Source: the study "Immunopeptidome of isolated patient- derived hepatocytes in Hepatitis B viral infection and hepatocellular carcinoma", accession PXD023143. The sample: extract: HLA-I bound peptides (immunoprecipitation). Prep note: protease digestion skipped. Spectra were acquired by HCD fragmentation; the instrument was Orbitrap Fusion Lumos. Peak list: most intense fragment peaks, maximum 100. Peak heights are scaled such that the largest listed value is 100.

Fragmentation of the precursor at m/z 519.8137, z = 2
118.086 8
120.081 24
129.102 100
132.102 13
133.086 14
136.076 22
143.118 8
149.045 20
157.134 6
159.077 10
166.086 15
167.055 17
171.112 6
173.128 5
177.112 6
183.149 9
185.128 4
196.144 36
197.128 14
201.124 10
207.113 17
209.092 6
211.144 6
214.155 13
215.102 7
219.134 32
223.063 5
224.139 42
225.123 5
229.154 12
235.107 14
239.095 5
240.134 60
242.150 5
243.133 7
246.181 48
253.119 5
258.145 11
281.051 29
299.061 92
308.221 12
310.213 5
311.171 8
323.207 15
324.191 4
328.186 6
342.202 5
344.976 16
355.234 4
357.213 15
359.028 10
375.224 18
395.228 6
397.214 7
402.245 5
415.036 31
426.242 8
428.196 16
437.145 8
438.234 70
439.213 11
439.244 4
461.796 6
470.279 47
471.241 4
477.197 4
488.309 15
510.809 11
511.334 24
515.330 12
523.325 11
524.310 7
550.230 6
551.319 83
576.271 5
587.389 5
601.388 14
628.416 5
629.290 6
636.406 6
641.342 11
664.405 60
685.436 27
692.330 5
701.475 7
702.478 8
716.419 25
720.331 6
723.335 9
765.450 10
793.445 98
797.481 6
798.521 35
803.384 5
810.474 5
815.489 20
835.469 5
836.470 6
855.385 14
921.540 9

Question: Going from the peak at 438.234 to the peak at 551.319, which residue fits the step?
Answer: Peak-to-peak difference 113.085; matches leucine or isoleucine (L/I), residue mass 113.084.

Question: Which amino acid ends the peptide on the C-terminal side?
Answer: Valine [V].

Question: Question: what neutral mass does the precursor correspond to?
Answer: 1037.613 Da = 2 × (m/z − 1.00728).

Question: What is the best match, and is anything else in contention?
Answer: PDPKLLEKV
Est. probability: 0.99

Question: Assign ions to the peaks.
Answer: y1 118.09 | y2-NH3 229.15 | y2 246.18 | b6-NH3^2+ 324.19 | y3-H2O 357.21 | y3 375.22 | b4 438.23 | y4 488.31 | precursor-H2O^2+ 510.81 | a5 523.33 | b5 551.32 | y5 601.39 | a6 636.41 | b6 664.41 | a7 765.45 | b7 793.45 | b8 921.54

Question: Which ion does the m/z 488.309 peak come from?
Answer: Peak at m/z 488.309, assigned y4: the last 4 residues (LEKV), charge 1+.

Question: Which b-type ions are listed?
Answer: b4, b5, b6, b7 and b8.

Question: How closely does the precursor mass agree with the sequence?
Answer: Calculation gives m/z 519.8133, hence an error of +0.7 ppm.

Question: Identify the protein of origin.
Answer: Phospholipid-transporting ATPase VA (ATP10A, O60312), residues 533 to 541.